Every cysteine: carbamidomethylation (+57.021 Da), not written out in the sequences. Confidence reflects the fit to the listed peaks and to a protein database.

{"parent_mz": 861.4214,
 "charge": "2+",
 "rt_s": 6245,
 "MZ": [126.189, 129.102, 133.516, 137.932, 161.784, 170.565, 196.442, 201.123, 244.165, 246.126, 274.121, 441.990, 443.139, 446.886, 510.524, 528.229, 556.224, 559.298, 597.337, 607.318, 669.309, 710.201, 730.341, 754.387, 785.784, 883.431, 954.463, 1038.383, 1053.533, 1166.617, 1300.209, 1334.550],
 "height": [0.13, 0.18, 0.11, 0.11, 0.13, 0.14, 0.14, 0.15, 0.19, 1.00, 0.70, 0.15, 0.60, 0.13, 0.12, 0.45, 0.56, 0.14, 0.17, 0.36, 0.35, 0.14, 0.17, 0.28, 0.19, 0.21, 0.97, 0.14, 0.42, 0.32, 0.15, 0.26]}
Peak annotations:
244.165 → y2
607.318 → y5
754.387 → y6
883.431 → y7
954.463 → y8
1053.533 → y9
1166.617 → y10
443.139 → b4
556.224 → b5
669.309 → b6
129.102 → y1-H2O
528.229 → a5
Putative peptide: (pyro)-QSEDILVAEFPEHPK
Confidence in the match: confident
Modified residues: cyclisation to pyroglutamate on the N-terminus; Theoretical neutral mass: 1720.8308 Da; Precursor error: -1.5 ppm; Explained intensity: 53%; Cleavages seen: 8 of 14; From protein: Prolyl endopeptidase (LOC115579481, A0A671VTG7); Residues the ladder does not order: Q1-D4, P11-H13, P14-K15

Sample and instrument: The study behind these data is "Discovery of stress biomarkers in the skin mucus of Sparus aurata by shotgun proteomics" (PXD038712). The sample material stems from Sparus aurata. Experimental condition: material: skin mucus; treatment: hypoxia. Cleavage enzyme: trypsin. The instrument was Q Exactive.